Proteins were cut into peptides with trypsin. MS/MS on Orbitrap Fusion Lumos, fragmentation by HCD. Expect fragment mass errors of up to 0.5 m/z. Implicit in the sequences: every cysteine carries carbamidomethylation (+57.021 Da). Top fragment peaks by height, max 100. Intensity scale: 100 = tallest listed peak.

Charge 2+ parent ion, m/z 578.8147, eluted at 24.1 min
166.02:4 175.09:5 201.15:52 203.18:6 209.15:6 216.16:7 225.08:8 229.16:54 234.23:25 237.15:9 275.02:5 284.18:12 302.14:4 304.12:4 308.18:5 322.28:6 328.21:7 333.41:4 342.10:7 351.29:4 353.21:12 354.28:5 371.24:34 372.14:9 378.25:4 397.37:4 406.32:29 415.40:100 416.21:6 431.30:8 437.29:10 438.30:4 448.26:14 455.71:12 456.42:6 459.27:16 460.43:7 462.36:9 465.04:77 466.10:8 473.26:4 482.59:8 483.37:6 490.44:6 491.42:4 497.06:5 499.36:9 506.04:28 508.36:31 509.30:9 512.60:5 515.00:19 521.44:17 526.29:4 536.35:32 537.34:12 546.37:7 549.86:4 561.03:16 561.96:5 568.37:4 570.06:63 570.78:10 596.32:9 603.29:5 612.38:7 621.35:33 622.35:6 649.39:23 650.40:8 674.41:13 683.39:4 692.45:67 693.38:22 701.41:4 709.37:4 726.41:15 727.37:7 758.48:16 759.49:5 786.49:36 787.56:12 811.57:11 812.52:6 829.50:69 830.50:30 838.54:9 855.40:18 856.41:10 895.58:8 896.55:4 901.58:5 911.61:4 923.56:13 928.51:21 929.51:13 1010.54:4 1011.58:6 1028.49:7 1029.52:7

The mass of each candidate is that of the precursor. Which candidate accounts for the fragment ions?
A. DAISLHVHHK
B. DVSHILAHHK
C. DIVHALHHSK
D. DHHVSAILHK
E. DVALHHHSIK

The answer is C. The counts of b and y ions that match are 5 for A, 8 for B, 19 for C, 6 for D and 6 for E.

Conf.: 99%
Peak identities: a2 201.15, y2-H2O 216.16, b2 229.16, y2 234.23, b3 328.21, y3-H2O 353.21, y3 371.24, y3 M+1 372.14, y7++ 415.40, a4 437.29, b8++ 462.36, y8++ 465.04, y4 508.36, y4 M+1 509.30, y9++ 521.44, b5 536.35, b5 M+1 537.34, prec-H2O++ 570.06, y5-H2O 603.29, y5 621.35, y5 M+1 622.35, b6 649.39, b6 M+1 650.40, y6-H2O 674.41, y6 692.45, y6 M+1 693.38, a7 758.48, b7 786.49, b7 M+1 787.56, y7 829.50, y7 M+1 830.50, a8 895.58, y8-NH3 911.61, b8 923.56, y8 928.51, y8 M+1 929.51, b9 1010.54